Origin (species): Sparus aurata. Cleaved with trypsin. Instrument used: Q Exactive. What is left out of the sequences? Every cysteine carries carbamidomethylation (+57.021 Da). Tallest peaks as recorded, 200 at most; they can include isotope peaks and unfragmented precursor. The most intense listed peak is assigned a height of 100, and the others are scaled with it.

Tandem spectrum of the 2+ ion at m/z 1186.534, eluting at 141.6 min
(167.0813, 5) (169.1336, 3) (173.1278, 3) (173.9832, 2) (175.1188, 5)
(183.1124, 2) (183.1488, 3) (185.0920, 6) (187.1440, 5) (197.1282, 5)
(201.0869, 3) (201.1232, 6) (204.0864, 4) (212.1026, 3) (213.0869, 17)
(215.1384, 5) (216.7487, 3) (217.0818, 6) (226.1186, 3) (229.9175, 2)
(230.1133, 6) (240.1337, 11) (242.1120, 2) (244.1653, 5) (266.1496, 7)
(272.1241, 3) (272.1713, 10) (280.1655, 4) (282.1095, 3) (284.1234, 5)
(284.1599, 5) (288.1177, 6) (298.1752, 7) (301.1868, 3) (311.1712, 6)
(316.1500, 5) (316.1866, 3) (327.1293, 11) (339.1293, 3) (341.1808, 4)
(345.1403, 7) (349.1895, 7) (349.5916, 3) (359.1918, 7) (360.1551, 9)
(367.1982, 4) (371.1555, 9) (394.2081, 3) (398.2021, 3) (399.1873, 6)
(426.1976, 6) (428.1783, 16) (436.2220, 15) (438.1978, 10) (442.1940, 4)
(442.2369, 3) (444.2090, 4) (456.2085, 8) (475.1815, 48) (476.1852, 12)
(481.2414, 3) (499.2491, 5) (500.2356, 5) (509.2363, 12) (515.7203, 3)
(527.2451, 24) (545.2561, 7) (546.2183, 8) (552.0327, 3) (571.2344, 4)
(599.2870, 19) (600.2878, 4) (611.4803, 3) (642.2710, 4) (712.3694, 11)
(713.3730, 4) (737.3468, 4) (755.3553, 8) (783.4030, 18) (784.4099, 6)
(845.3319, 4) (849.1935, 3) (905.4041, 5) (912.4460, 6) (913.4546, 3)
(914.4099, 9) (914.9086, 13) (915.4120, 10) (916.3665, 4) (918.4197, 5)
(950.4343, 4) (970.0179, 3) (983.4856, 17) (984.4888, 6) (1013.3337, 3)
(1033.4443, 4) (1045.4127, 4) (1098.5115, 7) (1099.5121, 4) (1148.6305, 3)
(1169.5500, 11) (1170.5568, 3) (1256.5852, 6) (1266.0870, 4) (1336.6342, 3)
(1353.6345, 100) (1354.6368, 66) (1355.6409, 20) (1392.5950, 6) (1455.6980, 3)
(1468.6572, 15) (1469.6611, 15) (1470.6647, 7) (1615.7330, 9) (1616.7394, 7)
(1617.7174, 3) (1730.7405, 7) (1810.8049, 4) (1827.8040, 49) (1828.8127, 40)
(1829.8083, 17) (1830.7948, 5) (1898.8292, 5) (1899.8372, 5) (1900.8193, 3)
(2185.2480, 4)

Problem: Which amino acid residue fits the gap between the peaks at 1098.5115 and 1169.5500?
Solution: The match is alanine (A): gap 71.0385, residue mass 71.0371.

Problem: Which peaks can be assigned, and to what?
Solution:
y3+	349.1895
y4+	436.2220
y5+	599.2870
y6+	712.3694
y7+	783.4030
y8+	912.4460
y9+	983.4856
y10+	1098.5115
y11+	1169.5500
y12+	1256.5852
y13+	1353.6345
y14+	1468.6572
y15+	1615.7330
y16+	1730.7405
y17+	1827.8040
y17++	914.4099
y18+	1898.8292
b4+	359.1918
b6+	545.2561
y17-NH3+	1810.8049
y17-H2O++	905.4041
b3-H2O+	240.1337
b4-H2O+	341.1808
b5-H2O+	456.2085
b6-H2O+	527.2451
PS-H2O internal	167.0813
TV-CO internal	173.1278
TV-H2O internal	183.1124
PS internal	185.0920
AE internal	201.0869
TV internal	201.1232
PD internal	213.0869
TD internal	217.0818
AEA internal	272.1241
DAP internal	284.1234
TDA internal	288.1177
VTD internal	316.1500
SADA internal	345.1403
PDF internal	360.1551
DPSA internal	371.1555
PSADA internal	442.1940
PDFD internal	475.1815
PSADAE internal	571.2344
PDFD internal M+1	476.1852
y5+ M+1	600.2878
y6+ M+1	713.3730
y7+ M+1	784.4099
y8+ M+1	913.4546
y17++ M+1	914.9086
y17++ M+2	915.4120
y9+ M+1	984.4888
y10+ M+1	1099.5121
y11+ M+1	1170.5568
y13+ M+1	1354.6368
y13+ M+2	1355.6409
y14+ M+1	1469.6611
y14+ M+2	1470.6647
y15+ M+1	1616.7394
y17+ M+1	1828.8127
y17+ M+2	1829.8083
y18+ M+1	1899.8372

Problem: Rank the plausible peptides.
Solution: GTVTDAPDFDPSADAEALYSAMK (prob. 0.99)

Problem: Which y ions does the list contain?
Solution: y3, y4, y5, y6, y7, y8, y9, y10, y11, y12, y13, y14, y15, y16, y17 and y18.

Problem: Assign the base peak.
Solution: mz=1353.6345; ion=y13+; description=the last 13 residues (PSADAEALYSAMK), charge 1+